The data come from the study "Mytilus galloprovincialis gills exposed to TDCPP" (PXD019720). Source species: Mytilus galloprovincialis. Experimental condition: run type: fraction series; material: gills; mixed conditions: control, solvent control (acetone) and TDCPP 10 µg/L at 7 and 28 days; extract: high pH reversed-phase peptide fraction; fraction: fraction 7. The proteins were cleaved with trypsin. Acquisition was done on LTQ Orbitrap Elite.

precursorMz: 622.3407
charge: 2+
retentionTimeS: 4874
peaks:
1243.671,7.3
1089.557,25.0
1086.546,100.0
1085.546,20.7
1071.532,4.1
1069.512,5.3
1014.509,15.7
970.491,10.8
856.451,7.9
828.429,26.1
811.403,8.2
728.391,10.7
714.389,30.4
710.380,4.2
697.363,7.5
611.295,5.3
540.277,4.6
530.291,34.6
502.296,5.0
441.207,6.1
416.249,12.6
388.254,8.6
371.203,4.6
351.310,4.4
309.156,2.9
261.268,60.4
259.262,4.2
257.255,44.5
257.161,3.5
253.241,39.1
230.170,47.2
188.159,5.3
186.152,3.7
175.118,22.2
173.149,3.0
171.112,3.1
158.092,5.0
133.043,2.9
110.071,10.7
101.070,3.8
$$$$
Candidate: (tmt)-WNPTQNVR (high, 99%)
Chemical formula: C52[13C]4H87N16[15N]O15
Monoisotopic mass: 1242.6672 Da
Mass error: -0.3 ppm
Matched intensity: 43%
Observed mass: 1242.667 Da
Fragment assignments: 101.070 = immonium Q; 158.092 = y1-NH3; 175.118 = y1; 230.170 = intact tag; 257.161 = y2-NH3; 371.203 = y3-NH3; 388.254 = a1; 416.249 = b1; 441.207 = internal NPTQ; 502.296 = a2; 530.291 = b2; 540.277 = internal PTQNV; 697.363 = y6-NH3; 710.380 = b4-H2O; 714.389 = y6; 728.391 = b4; 811.403 = y7-NH3; 828.429 = y7; 856.451 = b5; 970.491 = b6; 1243.671 = p